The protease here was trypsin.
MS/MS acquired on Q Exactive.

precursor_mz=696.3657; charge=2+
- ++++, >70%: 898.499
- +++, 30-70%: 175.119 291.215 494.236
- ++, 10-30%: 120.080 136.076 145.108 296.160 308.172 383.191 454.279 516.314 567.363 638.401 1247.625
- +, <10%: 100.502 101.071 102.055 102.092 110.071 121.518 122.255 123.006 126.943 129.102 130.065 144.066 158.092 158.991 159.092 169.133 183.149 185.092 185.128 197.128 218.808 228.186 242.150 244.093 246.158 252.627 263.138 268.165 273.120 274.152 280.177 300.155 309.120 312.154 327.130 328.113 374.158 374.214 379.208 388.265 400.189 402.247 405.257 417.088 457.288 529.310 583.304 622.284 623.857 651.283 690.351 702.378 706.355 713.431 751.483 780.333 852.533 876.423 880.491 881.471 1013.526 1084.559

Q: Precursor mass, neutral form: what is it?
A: Result 1390.717 Da; calc: (m/z − 1.00728) × 2.

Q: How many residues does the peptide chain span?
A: It contains 11 residues.

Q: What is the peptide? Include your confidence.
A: {"(+144.10)-YADPVADLLDR": "99%"}

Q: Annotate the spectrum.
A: immonium Y = 136.076 | whole tag = 145.108 | y1-NH3 = 158.092 | internal PV-CO = 169.133 | y1 = 175.119 | internal PV = 197.128 | internal PVA = 268.165 | y2-NH3 = 273.120 | a1 = 280.177 | internal ADL = 300.155 | b1 = 308.172 | internal DPV = 312.154 | b2 = 379.208 | internal ADPV = 383.191 | b3 = 494.236 | y4 = 516.314 | b5 = 690.351 | y6 = 702.378 | b7 = 876.423 | y8-H2O = 880.491 | y8-NH3 = 881.471 | y8 = 898.499 | y9 = 1013.526 | y10 = 1084.559

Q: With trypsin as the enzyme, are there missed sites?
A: The peptide contains none.

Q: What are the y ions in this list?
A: y1, y4, y6, y8, y9 and y10.

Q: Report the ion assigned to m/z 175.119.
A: m/z 175.119, ion y1, the last residue (R), charge 1+.

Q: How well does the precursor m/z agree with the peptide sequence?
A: The theoretical value, m/z 696.3680, yields a relative error of -3.3 ppm.